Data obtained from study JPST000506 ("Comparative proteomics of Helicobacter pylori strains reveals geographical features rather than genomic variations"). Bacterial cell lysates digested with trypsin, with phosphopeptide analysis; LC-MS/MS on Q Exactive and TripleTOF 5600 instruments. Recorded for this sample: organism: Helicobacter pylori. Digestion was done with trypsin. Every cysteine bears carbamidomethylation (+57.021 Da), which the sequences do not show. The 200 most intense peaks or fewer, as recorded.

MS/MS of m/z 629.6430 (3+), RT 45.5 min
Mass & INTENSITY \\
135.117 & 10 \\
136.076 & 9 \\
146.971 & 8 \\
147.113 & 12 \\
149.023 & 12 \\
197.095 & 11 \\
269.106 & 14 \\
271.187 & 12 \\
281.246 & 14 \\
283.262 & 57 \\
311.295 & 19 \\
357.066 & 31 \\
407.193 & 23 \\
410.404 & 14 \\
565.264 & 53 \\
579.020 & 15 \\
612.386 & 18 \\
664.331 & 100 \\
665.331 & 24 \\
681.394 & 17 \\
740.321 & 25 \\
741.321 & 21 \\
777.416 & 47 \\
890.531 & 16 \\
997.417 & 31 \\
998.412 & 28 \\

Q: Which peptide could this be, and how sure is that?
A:
1) HMGWVEAADLIVSAMEK: 0.99

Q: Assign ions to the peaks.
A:
664.331  y6
565.264  y5
777.416  y7
997.417  b9
998.412  b9 isotope
740.321  b6
665.331  y6 isotope
407.193  y3
741.321  b6 isotope
269.106  b2
147.113  y1

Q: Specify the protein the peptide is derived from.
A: Isocitrate dehydrogenase [NADP] (icd, P56063, Helicobacter pylori), residues 375 to 391.

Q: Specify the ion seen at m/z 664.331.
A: Identity of m/z 664.331: y6 - the last 6 residues (VSAMEK), charge 1+.